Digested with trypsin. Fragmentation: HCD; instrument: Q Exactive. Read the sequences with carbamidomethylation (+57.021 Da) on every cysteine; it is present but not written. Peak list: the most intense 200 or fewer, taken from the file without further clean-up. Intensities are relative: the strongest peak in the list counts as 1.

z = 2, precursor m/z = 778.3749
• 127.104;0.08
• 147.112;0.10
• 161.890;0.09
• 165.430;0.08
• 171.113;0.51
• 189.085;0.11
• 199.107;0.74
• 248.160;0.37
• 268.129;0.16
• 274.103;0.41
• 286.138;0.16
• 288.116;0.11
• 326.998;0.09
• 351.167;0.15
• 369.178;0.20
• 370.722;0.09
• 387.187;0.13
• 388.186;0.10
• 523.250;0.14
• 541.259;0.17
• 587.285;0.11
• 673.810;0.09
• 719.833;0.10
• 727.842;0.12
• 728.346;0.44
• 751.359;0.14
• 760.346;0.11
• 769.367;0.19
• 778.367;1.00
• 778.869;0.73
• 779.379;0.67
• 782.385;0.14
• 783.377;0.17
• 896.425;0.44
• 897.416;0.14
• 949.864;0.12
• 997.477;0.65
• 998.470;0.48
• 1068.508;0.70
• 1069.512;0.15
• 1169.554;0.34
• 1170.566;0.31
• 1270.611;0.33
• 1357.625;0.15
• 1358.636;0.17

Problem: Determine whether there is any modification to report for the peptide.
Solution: Nope.

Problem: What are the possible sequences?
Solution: TPSTTATNSTTSSATK
Chance of being right: 0.99

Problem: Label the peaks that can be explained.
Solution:
m/z 778.367: parent^2
m/z 199.107: b2
m/z 778.869: parent^2 M+1
m/z 1068.508: y11
m/z 997.477: y10
m/z 171.113: a2
m/z 896.425: y9
m/z 248.160: y2
m/z 1169.554: y12
m/z 1270.611: y13
m/z 1170.566: y12 M+1
m/z 369.178: b4-H2O
m/z 769.367: parent-H2O^2
m/z 1358.636: y14 M+1
m/z 541.259: b6-H2O
m/z 268.129: b3-H2O
m/z 286.138: b3
m/z 1069.512: y11 M+1
m/z 1357.625: y14
m/z 782.385: y8
m/z 387.187: b4
m/z 727.842: y15^2
m/z 189.085: int. ST
m/z 147.112: y1

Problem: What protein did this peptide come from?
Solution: Uncharacterized protein DDB_G0280205 (DDB_G0280205, Q54VQ0, Dictyostelium discoideum), residues 612 to 627.

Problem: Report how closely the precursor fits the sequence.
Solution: The expected m/z is 778.3759, making the error -1.3 ppm.

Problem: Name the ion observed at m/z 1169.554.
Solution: m/z 1169.554 is assigned as y12, that is, the last 12 residues (TATNSTTSSATK), charge 1+.

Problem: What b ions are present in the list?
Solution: b2, b3 and b4.